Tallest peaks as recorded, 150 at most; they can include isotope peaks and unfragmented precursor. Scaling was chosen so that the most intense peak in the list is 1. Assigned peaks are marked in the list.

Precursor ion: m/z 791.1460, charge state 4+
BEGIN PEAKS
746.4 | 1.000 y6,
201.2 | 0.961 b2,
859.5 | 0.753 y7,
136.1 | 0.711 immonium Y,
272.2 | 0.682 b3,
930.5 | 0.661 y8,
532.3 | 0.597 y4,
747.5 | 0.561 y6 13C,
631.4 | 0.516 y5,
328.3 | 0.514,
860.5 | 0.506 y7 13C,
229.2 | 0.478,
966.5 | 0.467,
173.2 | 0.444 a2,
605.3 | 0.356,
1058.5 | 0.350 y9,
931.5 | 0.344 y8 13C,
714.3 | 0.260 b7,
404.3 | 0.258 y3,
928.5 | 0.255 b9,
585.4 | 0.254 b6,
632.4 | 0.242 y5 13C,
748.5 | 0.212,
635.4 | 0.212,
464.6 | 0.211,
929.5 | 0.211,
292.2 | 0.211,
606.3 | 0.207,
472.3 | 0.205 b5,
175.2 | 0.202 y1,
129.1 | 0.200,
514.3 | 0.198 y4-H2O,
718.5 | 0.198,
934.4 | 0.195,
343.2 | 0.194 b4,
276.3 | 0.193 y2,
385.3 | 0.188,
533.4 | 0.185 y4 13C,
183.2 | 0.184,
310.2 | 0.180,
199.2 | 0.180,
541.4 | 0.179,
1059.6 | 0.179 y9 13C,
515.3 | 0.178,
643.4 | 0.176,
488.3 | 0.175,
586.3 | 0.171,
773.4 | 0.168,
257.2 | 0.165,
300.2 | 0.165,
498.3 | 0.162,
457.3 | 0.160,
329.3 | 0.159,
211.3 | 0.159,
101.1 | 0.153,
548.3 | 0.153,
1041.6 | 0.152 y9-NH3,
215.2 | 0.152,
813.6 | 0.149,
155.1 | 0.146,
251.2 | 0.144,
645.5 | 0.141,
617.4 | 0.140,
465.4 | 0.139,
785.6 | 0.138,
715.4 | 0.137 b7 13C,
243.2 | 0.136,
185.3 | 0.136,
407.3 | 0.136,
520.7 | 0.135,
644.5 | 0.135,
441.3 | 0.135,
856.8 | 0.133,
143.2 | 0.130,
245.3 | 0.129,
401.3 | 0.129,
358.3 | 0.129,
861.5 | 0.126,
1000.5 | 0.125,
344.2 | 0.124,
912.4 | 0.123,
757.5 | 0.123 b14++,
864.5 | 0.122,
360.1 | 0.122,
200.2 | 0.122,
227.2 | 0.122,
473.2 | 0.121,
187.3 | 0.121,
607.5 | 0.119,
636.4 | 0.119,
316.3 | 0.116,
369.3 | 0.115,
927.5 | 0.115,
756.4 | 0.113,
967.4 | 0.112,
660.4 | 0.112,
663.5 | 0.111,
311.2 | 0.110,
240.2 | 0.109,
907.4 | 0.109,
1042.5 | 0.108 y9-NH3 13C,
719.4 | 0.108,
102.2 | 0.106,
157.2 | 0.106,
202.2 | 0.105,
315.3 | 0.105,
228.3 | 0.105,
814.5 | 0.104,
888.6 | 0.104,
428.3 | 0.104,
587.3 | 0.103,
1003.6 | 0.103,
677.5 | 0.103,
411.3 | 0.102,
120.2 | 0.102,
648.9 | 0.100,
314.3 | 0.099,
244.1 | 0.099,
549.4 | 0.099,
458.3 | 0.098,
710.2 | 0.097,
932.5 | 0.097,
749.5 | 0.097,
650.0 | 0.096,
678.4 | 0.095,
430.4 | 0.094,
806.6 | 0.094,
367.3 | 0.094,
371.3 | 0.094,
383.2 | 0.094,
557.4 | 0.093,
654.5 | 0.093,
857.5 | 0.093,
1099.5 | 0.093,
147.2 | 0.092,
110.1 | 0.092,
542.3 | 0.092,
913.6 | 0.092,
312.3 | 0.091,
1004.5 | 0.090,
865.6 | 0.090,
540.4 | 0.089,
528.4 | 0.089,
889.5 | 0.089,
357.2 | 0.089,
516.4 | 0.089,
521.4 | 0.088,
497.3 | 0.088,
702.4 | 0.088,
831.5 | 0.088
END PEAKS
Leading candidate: AEAAELEVDELKSQLADYQQALDVQQTR
How sure: secure, 99%
Lower-ranked matches: none close
Modifications: none; Monoisotopic mass: 3160.5524 Da; Precursor mass error: +0.8 ppm; Explained intensity: 40%; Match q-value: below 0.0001; Stretches of unproven order: A1-E2, V8-D9, E10-Q14, L15-Q19

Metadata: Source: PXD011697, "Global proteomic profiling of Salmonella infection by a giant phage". Recorded for this sample: organism: Salmonella enterica serovar Typhimurium; material: cells; medium: M9CA medium with glucose. Digestion of the proteins employed trypsin. MS/MS acquired on Orbitrap Fusion Lumos. The fragment scans are low resolution (about ±0.5 m/z).